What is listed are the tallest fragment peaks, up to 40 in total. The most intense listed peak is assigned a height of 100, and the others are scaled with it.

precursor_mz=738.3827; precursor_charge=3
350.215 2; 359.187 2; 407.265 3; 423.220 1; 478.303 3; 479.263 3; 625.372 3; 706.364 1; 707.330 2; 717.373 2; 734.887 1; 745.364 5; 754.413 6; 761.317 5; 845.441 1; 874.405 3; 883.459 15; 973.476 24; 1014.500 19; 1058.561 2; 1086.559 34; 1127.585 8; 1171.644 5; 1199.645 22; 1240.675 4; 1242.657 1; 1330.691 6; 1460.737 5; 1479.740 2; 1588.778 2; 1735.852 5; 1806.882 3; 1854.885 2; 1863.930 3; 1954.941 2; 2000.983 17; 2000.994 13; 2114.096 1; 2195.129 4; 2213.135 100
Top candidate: VLHEEHVELLMEEFAFLK (99%)
PTMs: none
Bonds covered: 12 of 17
Taxon: Homo sapiens
Measured neutral mass: 2212.126 Da
Marked peaks:
350.215,b3
407.265,y3
478.303,y4
479.263,b4
625.372,y5
717.373,a6
734.887,y12++
745.364,b6
754.413,y6
883.459,y7
973.476,b8
1014.500,y8
1058.561,a9
1086.559,b9
1127.585,y9
1171.644,a10
1199.645,b10
1240.675,y10
1330.691,b11
1588.778,b13
1735.852,b14
1806.882,b15
1863.930,y15
2000.983,y16
2213.135,precursor

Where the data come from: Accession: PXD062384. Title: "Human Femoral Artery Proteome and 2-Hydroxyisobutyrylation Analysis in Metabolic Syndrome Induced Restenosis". Derived from Homo sapiens. Enzyme: trypsin. The peptides were measured on timsTOF Pro. Fragments with a clear isotope pattern were recalculated as singly charged ions.